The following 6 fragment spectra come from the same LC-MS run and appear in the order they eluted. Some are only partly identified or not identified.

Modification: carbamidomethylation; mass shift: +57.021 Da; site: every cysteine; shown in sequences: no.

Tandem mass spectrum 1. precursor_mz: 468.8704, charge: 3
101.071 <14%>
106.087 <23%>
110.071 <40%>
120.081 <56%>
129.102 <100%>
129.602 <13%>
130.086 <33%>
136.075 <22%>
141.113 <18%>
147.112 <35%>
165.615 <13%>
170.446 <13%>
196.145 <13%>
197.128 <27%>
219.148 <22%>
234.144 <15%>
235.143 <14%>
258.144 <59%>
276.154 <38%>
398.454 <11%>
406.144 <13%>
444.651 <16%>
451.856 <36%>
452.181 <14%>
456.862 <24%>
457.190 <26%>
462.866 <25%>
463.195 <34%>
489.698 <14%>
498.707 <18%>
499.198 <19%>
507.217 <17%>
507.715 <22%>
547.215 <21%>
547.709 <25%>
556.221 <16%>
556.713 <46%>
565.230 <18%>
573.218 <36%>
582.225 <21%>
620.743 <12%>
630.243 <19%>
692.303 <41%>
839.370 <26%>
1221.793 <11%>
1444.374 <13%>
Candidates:
* QLFGESEGKDEK, carrying a calcium ion in place of two protons (+37.947 Da) at an undetermined site - uncertain
Fragment assignments:
  101.071 a1
  120.081 imm F
  129.102 y1-H2O
  130.086 y1-NH3
  147.112 y1
  258.144 y2-H2O
  276.154 y2
  462.866 prec-H2O³⁺
  463.195 prec-NH3³⁺
  498.707 b9-H2O²⁺
  499.198 b9-NH3²⁺
  507.715 b9²⁺
  556.221 b10-H2O²⁺
  556.713 b10-NH3²⁺
  565.230 b10²⁺
  573.218 y10-H2O²⁺
  582.225 y10²⁺
  620.743 b11-H2O²⁺

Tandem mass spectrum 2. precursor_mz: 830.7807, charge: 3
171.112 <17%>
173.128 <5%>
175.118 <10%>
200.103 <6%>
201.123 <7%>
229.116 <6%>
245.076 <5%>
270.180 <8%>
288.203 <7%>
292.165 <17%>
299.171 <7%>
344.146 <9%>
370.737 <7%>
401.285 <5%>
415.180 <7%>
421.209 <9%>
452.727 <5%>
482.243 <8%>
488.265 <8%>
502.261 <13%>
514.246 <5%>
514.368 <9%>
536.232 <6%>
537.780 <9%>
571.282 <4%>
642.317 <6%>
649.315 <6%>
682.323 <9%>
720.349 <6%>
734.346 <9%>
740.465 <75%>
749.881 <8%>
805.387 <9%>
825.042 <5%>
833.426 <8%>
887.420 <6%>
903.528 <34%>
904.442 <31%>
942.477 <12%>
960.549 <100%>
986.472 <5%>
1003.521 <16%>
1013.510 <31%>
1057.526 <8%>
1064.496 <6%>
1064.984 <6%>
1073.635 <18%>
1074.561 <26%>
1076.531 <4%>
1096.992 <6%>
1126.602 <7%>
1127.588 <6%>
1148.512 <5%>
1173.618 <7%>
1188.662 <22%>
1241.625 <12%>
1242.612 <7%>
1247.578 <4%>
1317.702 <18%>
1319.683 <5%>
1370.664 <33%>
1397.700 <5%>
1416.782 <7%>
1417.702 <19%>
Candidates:
* AVVYKGN[+0.9840]GNVAVEDIGYPELILR - probable
* AVVYKGNGN[+0.9840]VAVEDIGYPELILR - outside chance
Localization is not certain.
Fragment assignments for the leading candidate:
  171.112 b2
  175.118 y1
  201.123 internal VE-CO
  229.116 internal VE
  245.076 internal ED
  270.180 b3
  288.203 y2
  292.165 internal YK
  344.146 internal VED
  370.737 y6²⁺
  401.285 y3
  415.180 internal AVED
  452.727 b9²⁺
  502.261 b10²⁺
  514.368 y4
  537.780 b11²⁺
  740.465 y6
  887.420 b9-NH3
  903.528 y7
  904.442 b9
  960.549 y8
  1003.521 b10
  1057.526 b11-NH3
  1073.635 y9
  1074.561 b11
  1173.618 b12
  1188.662 y10
  1317.702 y11
  1416.782 y12
  1417.702 b14

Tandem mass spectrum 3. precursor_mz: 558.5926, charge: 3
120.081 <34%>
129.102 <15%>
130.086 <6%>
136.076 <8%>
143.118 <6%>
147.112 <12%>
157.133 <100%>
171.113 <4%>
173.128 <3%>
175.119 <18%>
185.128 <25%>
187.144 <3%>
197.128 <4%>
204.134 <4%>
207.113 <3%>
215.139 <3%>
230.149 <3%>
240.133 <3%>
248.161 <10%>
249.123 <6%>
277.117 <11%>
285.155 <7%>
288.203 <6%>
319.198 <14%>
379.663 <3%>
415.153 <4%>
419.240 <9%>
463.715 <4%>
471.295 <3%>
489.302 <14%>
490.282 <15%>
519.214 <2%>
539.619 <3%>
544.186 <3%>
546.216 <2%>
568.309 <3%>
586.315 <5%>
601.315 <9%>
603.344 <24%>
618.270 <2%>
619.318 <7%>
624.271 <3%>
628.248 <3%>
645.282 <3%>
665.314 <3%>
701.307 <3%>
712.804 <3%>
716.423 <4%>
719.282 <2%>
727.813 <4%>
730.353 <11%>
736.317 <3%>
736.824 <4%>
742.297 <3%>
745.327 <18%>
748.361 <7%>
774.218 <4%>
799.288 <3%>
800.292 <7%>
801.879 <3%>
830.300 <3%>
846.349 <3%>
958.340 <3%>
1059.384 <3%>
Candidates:
* AIFEISDEINGLATK and an iron(III) ion in place of three protons (+52.911 Da), position not fixed by the fragments - probable
Fragment assignments:
  120.081 imm F
  129.102 y1-H2O
  130.086 y1-NH3
  143.118 internal GL-CO
  147.112 y1
  157.133 a2
  171.113 internal GL
  185.128 b2
  230.149 y2-H2O
  248.161 y2
  249.123 internal FE-CO
  277.117 internal FE
  285.155 internal ING
  319.198 y3
  471.295 y5-H2O
  489.302 y5
  586.315 y6-NH3
  603.344 y6
  716.423 y7
  736.317 y13-H2O²⁺
  736.824 y13-NH3²⁺
  745.327 y13²⁺
  801.879 y14²⁺
  958.340 b8

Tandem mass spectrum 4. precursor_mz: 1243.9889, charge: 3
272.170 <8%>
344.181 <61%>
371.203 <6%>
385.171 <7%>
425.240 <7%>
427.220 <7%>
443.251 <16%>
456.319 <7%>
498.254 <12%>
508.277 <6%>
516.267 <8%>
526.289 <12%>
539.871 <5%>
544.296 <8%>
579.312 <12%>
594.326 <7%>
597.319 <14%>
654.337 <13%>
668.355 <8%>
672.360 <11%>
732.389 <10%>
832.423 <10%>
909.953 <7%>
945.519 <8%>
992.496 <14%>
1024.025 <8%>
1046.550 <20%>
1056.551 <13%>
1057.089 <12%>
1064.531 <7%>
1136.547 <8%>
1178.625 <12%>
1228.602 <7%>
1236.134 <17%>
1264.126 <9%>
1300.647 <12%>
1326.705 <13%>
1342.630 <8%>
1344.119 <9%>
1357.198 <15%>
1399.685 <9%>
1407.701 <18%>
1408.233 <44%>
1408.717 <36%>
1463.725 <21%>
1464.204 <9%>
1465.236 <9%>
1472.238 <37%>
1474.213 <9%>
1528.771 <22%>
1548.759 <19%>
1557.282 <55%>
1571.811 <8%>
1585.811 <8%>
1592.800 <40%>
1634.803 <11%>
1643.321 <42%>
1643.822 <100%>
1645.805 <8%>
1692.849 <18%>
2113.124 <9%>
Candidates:
* TEIVTAGLETIEDEDLIERENIVVTLTHNGYIK at M+2 - probable
Fragment assignments:
  344.181 b3
  425.240 b4-H2O
  443.251 b4
  526.289 b5-H2O
  544.296 b5
  594.326 y5
  597.319 b6-H2O
  654.337 b7-H2O
  672.360 b7
  832.423 y7
  945.519 y8
  1046.550 y9
  1064.531 b19²⁺
  1178.625 y20²⁺
  1236.134 y21²⁺
  1300.647 y22²⁺
  1357.198 y23²⁺
  1407.701 y24²⁺
  1463.725 y25-NH3²⁺
  1472.238 y25²⁺
  1528.771 y26²⁺
  1548.759 y27-NH3²⁺
  1557.282 y27²⁺
  1592.800 y28²⁺
  1634.803 y29-NH3²⁺
  1643.321 y29²⁺
  1643.822 y29²⁺ iso1
  1692.849 y30²⁺

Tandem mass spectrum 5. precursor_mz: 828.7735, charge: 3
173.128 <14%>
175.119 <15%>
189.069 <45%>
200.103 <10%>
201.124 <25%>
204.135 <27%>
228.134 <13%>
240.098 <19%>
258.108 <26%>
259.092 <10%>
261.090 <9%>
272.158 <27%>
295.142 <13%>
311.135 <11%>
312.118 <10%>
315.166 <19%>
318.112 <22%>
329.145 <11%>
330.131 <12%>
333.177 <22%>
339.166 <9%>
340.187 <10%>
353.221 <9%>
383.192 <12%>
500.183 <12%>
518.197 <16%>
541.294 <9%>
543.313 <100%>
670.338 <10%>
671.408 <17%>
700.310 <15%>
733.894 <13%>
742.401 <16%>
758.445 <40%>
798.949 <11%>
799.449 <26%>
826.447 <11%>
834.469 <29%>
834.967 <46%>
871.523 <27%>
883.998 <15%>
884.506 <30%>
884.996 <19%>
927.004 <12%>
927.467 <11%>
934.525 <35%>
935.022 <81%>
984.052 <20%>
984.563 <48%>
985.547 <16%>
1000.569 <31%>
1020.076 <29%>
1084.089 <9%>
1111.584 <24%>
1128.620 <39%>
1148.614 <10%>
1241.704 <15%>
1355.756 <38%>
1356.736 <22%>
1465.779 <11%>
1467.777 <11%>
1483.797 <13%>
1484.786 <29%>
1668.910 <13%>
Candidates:
* GMEQAVTVAIQN[+0.9840]LQEISKPIEGK - favoured
* GMEQAVTVAIQ[+0.9840]NLQEISKPIEGK - outside chance
* GMEQ[+0.9840]AVTVAIQNLQEISKPIEGK - outside chance
Localization is not certain.
Fragment assignments for the leading candidate:
  173.128 internal VT-CO
  189.069 b2
  200.103 internal QA
  201.124 internal VT
  204.135 y2
  240.098 internal EQ-H2O
  258.108 internal EQ
  261.090 internal ME
  272.158 y5²⁺
  311.135 internal EQA-H2O
  315.166 y3-H2O
  318.112 b3
  329.145 internal EQA
  333.177 y3
  340.187 internal PIE
  500.183 b5-NH3
  543.313 y5
  671.408 y6
  700.310 b7-NH3
  733.894 y13-H2O²⁺
  758.445 y7
  799.449 y14²⁺
  826.447 y15-NH3²⁺
  834.967 y15²⁺
  871.523 y8
  884.506 y16²⁺
  935.022 y17²⁺
  984.563 y18²⁺
  1000.569 y9
  1020.076 y19²⁺
  1084.089 y20²⁺
  1111.584 y10-NH3
  1128.620 y10
  1148.614 y21²⁺
  1241.704 y11
  1356.736 y12
  1467.777 y13-NH3
  1484.786 y13
  1668.910 y15

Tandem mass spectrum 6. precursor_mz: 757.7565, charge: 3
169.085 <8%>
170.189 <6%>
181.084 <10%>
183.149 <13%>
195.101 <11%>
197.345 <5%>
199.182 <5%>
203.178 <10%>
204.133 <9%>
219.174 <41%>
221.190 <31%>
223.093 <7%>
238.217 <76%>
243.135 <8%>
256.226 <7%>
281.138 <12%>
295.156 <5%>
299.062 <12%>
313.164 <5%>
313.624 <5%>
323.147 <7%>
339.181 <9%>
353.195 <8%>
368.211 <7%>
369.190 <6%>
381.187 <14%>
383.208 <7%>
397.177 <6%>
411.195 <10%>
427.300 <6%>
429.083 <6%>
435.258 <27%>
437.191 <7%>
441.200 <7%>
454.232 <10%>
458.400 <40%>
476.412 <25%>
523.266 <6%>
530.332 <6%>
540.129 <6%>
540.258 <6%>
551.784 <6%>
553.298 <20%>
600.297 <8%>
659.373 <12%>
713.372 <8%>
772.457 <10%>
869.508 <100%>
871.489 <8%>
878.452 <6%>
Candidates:
* GSSTATLILEEVSIPIENVLGK at M+1 - uncertain
Fragment assignments:
  204.133 y2
  435.258 y8²⁺
  454.232 internal PIEN
  530.332 y5
  553.298 internal PIENV
  600.297 b7-H2O
  659.373 y6
  772.457 y7
  869.508 y8

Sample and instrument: Sample: Bacillus atrophaeus ATCC 9372. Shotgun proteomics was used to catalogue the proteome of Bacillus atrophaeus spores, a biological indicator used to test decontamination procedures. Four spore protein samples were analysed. The peptides come from proteins digested with trypsin. MS instrument: Q Exactive HF.